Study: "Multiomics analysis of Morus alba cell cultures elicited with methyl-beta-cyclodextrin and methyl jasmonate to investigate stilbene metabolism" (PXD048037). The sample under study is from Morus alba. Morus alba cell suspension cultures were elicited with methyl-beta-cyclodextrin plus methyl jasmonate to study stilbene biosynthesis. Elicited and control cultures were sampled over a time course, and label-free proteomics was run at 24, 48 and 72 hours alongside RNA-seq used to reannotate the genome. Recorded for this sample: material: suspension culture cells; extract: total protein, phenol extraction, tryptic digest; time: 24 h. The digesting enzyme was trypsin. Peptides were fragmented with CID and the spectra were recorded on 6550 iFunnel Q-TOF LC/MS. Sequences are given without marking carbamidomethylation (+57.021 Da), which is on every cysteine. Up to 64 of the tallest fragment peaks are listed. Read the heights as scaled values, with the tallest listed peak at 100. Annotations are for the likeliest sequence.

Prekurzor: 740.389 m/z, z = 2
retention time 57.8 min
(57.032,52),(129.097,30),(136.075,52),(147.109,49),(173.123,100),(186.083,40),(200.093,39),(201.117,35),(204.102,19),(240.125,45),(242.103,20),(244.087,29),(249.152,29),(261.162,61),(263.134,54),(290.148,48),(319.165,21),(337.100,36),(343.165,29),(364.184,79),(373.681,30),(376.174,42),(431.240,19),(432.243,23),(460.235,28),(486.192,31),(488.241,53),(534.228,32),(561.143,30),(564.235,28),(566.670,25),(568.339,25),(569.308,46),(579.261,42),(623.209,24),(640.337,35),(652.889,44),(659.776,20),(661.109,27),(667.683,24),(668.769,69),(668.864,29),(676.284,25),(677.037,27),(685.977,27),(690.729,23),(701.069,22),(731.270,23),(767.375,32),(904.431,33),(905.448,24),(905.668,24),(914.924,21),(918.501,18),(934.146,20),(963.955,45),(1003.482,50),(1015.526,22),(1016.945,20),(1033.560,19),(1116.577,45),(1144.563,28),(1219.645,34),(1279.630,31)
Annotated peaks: y1 (147.109), y3 (376.174), y8 (904.431), y9 (1003.482), y10 (1116.577), y11 (1279.630), y11++ (640.337), b3 (364.184), b9 (1033.560), b9-H2O (1015.526), imm. Y (136.075)
Best hit: TVYLVDQLTADNK (high, 90%)
Matched intensity: 21%; Bond coverage: 7 of 12; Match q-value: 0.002; From protein: Pollen-specific protein SF3 (L484_004943, W9S883); Measured neutral mass: 1478.763 Da; Stretches of unproven order: T1-V2, D6-T9, D11-N12